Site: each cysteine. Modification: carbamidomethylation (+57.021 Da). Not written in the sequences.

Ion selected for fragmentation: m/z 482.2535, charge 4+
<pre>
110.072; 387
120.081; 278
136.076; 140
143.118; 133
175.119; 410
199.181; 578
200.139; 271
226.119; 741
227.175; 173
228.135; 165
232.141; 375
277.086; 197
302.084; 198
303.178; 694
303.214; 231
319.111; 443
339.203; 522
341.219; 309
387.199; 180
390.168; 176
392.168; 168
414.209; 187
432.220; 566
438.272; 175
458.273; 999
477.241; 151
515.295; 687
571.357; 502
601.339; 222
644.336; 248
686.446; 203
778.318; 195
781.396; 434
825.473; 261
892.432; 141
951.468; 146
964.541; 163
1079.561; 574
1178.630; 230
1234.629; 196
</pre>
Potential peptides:
#1 LLNLM[Oxidation]M[Oxidation]VGLQHEPDRK (prob. 50%)
#2 LINLM[Oxidation]M[Oxidation]VGLQHEPDRK (prob. 50%)
These differ only by I and L, which have the same mass.
Observed mass: 1924.985 Da
Labelled peaks for the leading candidate:
<pre>
110.072; 387 <immonium H>
120.081; 278 <?>
136.076; 140 <?>
143.118; 133 <?>
175.119; 410 <?>
199.181; 578 <a2>
200.139; 271 <?>
226.119; 741 <?>
227.175; 173 <b2>
228.135; 165 <?>
232.141; 375 <?>
277.086; 197 <?>
302.084; 198 <?>
303.178; 694 <?>
303.214; 231 <y2>
319.111; 443 <?>
339.203; 522 <?>
341.219; 309 <b3>
387.199; 180 <?>
390.168; 176 <?>
392.168; 168 <?>
414.209; 187 <?>
432.220; 566 <?>
438.272; 175 <?>
458.273; 999 <?>
477.241; 151 <?>
515.295; 687 <y4>
571.357; 502 <?>
601.339; 222 <b5>
644.336; 248 <y5>
686.446; 203 <?>
778.318; 195 <?>
781.396; 434 <y6>
825.473; 261 <?>
892.432; 141 <y7-NH3>
951.468; 146 <?>
964.541; 163 <?>
1079.561; 574 <y9>
1178.630; 230 <y10>
1234.629; 196 <?>
</pre>

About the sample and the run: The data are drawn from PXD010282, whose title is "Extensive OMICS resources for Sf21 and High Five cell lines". The study covers Spodoptera frugiperda and Trichoplusia ni. Proteins were proteolysed with trypsin. Peaks come from MaxQuant's processed lists, in which most multiply charged fragments are given as 1+.